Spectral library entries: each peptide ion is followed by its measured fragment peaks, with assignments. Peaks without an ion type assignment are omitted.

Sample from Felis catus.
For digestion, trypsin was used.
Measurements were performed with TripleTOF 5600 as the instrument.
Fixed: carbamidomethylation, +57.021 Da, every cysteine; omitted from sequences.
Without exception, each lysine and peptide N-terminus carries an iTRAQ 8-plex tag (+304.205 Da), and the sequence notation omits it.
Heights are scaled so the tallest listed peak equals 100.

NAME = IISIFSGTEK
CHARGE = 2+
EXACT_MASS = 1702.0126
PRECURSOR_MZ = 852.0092
305.212 : 19 (tag ion);
418.294 : 100 (b1);
451.325 : 11 (y1);
531.377 : 31 (b2);
600.392 : 17 (b3-18);
738.431 : 11 (y4);
878.558 : 13 (b5);
965.616 : 10 (b6);
972.530 : 23 (y6);
1085.626 : 12 (y7);
1172.638 : 11 (y8);
1285.739 : 25 (y9)
Assignment confidence: 99%

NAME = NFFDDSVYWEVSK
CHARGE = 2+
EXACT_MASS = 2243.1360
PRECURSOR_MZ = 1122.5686
159.096 : 29 (imm(W));
350.154 : 29 (int YW);
419.263 : 76 (b1);
451.319 : 86 (y1);
538.348 : 52 (y2);
566.331 : 95 (b2);
637.412 : 51 (y3);
713.403 : 49 (b3);
766.466 : 57 (y4);
828.408 : 100 (b4);
943.456 : 43 (b5);
952.563 : 29 (y5);
1012.477 : 32 (b6-18);
1030.495 : 44 (b6);
1111.537 : 48 (b7-18);
1115.614 : 47 (y6);
1129.567 : 57 (b7);
1292.637 : 71 (b8)
Assignment confidence: 99%

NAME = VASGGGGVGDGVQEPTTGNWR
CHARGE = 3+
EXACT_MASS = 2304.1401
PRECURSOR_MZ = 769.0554
175.119 : 23 (y1);
305.211 : 18 (tag ion);
404.276 : 88 (b1);
475.313 : 32 (b2);
544.340 : 14 (b3-18);
562.351 : 14 (b3);
633.303 : 12 (y5);
733.411 : 30 (b6);
734.348 : 13 (y6);
790.434 : 67 (b7);
813.416 : 23 (y7-18);
831.406 : 100 (y7);
946.508 : 13 (b9);
960.457 : 37 (y8);
1061.553 : 20 (b10);
1071.483 : 18 (y9-17);
1244.605 : 15 (y11)
Assignment confidence: 99%